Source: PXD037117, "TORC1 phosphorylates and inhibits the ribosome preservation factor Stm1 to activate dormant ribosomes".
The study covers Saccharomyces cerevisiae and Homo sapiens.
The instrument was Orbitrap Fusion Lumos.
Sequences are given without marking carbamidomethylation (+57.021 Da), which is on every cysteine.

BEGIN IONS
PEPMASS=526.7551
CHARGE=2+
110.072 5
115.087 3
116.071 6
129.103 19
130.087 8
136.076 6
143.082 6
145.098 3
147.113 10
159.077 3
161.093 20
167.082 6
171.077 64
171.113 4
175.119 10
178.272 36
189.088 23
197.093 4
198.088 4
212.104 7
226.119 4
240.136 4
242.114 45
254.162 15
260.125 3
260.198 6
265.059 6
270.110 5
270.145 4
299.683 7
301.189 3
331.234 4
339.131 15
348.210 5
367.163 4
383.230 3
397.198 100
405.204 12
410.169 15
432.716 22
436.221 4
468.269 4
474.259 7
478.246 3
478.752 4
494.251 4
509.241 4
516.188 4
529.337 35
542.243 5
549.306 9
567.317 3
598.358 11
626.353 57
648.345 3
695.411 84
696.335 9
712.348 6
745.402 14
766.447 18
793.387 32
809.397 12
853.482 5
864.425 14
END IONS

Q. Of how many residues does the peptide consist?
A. Peptide length = 10 residues.

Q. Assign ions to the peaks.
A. {"147.113": "y1", "260.198": "y2", "331.234": "y3", "529.337": "y5", "696.335": "y6", "793.387": "y7", "397.198": "y7 2+", "864.425": "y8", "432.716": "y8 2+", "189.088": "b2", "260.125": "b3", "129.103": "y1-H2O", "130.087": "y1-NH3", "598.358": "y6-H3PO4", "299.683": "y6-H3PO4 2+", "695.411": "y7-H3PO4", "348.210": "y7-H3PO4 2+", "766.447": "y8-H3PO4", "853.482": "y9-H3PO4", "171.077": "b2-H2O", "242.114": "b3-H2O", "161.093": "a2", "159.077": "int. SA", "265.059": "int. PS(ph)", "270.145": "int. PTA", "383.230": "int. PTAL"}

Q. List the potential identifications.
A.
1. TSAPS(ph)PTALK	0.99

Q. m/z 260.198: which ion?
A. At m/z 260.198: y2, corresponding to the last 2 residues (LK), charge 1+.

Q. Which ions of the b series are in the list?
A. b2 and b3.